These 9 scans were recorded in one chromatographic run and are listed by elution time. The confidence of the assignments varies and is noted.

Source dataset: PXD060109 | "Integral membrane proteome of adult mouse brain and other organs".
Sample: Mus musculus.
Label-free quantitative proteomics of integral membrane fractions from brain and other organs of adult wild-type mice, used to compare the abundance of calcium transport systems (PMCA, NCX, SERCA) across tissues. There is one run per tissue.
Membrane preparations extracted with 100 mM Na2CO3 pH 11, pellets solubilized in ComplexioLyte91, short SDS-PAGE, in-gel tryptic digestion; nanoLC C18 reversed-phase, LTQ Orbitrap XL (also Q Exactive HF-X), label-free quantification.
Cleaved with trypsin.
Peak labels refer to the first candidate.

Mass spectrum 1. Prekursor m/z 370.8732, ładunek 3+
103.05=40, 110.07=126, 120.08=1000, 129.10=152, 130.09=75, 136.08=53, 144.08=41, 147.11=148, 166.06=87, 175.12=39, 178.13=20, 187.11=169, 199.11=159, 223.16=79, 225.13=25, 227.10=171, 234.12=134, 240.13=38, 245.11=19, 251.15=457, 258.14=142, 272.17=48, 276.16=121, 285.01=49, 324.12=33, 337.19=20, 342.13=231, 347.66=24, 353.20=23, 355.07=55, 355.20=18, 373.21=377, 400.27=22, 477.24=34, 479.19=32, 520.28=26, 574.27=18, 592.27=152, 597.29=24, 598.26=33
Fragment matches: no ion series assigned
Candidates: unassigned

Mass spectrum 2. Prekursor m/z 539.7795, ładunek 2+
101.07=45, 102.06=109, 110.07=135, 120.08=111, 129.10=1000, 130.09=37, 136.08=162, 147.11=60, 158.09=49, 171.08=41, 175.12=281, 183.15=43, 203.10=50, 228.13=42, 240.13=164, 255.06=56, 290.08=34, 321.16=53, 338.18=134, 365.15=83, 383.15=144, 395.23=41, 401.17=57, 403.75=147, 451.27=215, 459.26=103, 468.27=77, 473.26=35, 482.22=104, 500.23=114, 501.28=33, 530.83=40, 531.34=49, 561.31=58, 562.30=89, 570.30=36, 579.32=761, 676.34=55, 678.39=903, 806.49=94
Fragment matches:
101.07	imm. Q
102.06	imm. E
136.08	imm. Y
158.09	y1-17
175.12	y1
228.13	int(VQ)
255.06	b2-18
321.16	y2-17
338.18	y2
383.15	b3-18
395.23	y6-17^2+
401.17	b3
403.75	y6^2+
451.27	y3
459.26	y7-18^2+
468.27	y7^2+
482.22	b4-18
500.23	b4
561.31	y4-18
562.30	y4-17
579.32	y4
678.39	y5
806.49	y6
Candidates:
#1 (+27.99)-DEKVQLYR	90%

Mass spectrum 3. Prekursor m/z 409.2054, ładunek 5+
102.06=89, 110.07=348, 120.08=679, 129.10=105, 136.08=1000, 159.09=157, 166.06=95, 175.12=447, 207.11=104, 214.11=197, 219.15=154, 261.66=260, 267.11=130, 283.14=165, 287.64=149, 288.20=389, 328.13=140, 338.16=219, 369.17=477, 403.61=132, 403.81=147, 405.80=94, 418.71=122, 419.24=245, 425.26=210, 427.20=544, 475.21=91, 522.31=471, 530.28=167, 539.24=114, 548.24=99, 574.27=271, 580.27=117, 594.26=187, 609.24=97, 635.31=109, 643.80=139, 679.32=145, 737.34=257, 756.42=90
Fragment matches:
102.06	imm. E
110.07	imm. H
120.08	imm. F
136.08	imm. Y
166.06	b1
175.12	y1
261.66	y4^2+
267.11	a2
288.20	y2
405.80	prec-17^5+
425.26	y3
522.31	y4
594.26	b9^2+
643.80	b10^2+
679.32	b11^2+
756.42	y6
Candidates:
#1 (+27.99)-HEEHERPPFVAYPHLR	55%

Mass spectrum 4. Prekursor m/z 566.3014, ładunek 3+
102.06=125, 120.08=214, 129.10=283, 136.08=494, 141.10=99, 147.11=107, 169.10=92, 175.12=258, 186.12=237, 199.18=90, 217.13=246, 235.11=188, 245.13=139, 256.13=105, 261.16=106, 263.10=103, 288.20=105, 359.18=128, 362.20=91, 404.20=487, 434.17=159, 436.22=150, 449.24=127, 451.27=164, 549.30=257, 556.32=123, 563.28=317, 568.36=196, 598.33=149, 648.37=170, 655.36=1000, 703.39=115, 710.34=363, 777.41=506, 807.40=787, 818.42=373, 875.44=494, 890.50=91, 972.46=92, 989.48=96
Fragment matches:
102.06	imm. E
120.08	imm. F
129.10	y1-18
136.08	imm. Y
147.11	y1
217.13	int(PF-28)
245.13	int(PF)
261.16	y2
362.20	y3
404.20	y7^2+
436.22	b3
449.24	y4
549.30	b4
563.28	y5
648.37	b5
710.34	y6
777.41	b6
807.40	y7
890.50	b7
Candidates:
#1 YSK(+57.02)IVEIPFNSTNK	35%
#2 (+57.02)-YSKIVEIPFNSTNK	35%
Localization is not certain.

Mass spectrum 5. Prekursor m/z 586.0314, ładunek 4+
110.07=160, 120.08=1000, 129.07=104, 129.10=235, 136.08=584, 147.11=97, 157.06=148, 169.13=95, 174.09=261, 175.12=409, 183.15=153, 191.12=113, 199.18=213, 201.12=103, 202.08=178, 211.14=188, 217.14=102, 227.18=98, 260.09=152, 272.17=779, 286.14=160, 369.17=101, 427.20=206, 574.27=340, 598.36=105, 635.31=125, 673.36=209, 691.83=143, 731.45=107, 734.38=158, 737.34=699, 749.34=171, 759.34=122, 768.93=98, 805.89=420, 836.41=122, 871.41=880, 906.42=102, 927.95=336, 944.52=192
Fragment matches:
110.07	imm. H
120.08	imm. F
136.08	imm. Y
174.09	a2
175.12	y1
199.18	int(LL-28)
202.08	b2
227.18	int(LL)
260.09	int(SGD)
286.14	int(GDL)
369.17	y5^2+
427.20	y3
574.27	y4
691.83	y10^2+
737.34	y5
749.34	y11^2+
805.89	y12^2+
836.41	y6
871.41	y13^2+
927.95	y14^2+
Candidates:
#1 NSGDLLMIDRENFVYFHDR	99%

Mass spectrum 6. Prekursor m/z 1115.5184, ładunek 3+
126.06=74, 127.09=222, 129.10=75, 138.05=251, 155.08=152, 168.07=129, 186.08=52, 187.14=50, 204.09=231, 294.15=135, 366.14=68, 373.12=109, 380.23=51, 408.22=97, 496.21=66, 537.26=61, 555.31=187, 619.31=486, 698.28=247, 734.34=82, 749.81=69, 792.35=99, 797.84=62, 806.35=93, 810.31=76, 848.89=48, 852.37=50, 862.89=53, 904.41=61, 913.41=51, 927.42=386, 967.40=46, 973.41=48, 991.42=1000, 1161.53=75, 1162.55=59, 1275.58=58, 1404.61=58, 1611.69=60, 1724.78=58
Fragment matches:
127.09	a2
129.10	y1-18
155.08	b2
294.15	y2
373.12	int(PC(+57.02)D)
380.23	a5
408.22	b5
496.21	y8^2+
537.26	b6
555.31	y5-64
619.31	y5
698.28	int(PC(+57.02)DPLD)
734.34	y6
749.81	b14^2+
797.84	b15-17^2+
806.35	b15^2+
852.37	b9
862.89	b16^2+
904.41	b17-18^2+
913.41	b17^2+
927.42	y8-64
967.40	b10
973.41	y8-18
991.42	y8
1161.53	y10
1275.58	y11
1404.61	y12
1611.69	b15
1724.78	b16
Candidates:
#1 GPPGVEDAEDKC(+57.02)ENIITIENGIPC(+57.02)DPLDM(+15.99)K selected as M+2	90%

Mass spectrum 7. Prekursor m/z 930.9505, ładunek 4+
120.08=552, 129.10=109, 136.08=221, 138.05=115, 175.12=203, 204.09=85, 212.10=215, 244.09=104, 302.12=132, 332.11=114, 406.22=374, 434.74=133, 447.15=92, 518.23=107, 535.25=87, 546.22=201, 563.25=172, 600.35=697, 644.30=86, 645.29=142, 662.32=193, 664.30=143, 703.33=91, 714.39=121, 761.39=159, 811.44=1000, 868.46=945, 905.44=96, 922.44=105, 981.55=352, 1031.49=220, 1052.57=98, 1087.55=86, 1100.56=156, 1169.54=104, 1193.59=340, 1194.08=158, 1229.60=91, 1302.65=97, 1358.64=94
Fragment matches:
120.08	imm. F
136.08	imm. Y
175.12	y1
212.10	int(PN)
244.09	b2
332.11	int(SED)
406.22	y7^2+
434.74	y8^2+
447.15	b4-17
535.25	a5
546.22	b5-17
563.25	b5
600.35	y5
644.30	b6-18
645.29	b6-17
662.32	b6
714.39	y6
761.39	b7
811.44	y7
868.46	y8
905.44	b9
981.55	y9
Candidates:
#1 QDYGVVVSGVSEDPDLANRN(+0.98)GPYSFALGPNPTVQR selected as M+1	75%
#2 QDYGVVVSGVSEDPDLAN(+0.98)RNGPYSFALGPNPTVQR selected as M+1	15%

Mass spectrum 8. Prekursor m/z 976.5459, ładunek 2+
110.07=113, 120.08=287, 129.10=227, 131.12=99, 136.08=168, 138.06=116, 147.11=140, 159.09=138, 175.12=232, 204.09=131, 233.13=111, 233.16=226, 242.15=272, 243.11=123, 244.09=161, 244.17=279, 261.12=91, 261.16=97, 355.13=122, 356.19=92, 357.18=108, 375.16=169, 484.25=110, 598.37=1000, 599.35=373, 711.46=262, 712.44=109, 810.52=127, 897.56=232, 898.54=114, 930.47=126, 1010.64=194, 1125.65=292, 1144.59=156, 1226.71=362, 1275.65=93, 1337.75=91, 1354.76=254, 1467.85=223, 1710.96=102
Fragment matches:
175.12	y1
242.15	b2
244.09	int(QN(+0.98))
357.18	b3
598.37	y5
711.46	y6
810.52	y7
897.56	y8
1010.64	y9
1125.65	y10
1226.71	y11
1337.75	y12-17
1354.76	y12
1467.85	y13
1710.96	y15
Candidates:
#1 LQN(+0.98)QLQTDLSVIPVINR	70%
#2 LQNQ(+0.98)LQTDLSVIPVINR	20%
#3 LQNQLQTDLSVIPVINR selected as M+1	10%

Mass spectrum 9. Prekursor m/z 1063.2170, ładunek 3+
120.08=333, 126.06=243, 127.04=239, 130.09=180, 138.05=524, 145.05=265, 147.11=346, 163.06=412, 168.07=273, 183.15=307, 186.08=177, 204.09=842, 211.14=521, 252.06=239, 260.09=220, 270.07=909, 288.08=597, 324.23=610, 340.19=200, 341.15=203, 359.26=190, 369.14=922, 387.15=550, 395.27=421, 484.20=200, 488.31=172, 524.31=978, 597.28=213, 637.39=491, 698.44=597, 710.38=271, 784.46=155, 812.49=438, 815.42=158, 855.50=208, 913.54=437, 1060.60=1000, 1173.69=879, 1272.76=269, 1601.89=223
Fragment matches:
120.08	imm. F
130.09	y1-17
147.11	y1
183.15	int(PL-28)
211.14	int(PL)
260.09	a3
270.07	b3-18
288.08	b3
324.23	int(PLL)
340.19	int(PLE)
359.26	y3
369.14	b4-18
387.15	b4
395.27	int(PLLA)
484.20	b5
488.31	y4
524.31	int(PLLAE)
597.28	b6
637.39	int(PLLAEI)
698.44	y6
710.38	b7
812.49	y7
913.54	y8
1060.60	y9
1173.69	y10
1272.76	y11
1601.89	y15
Candidates:
#1 (+27.99)-DGSVPLLAEIFAGGC(+57.02)AGGSQVIFTNPLEIVK	80%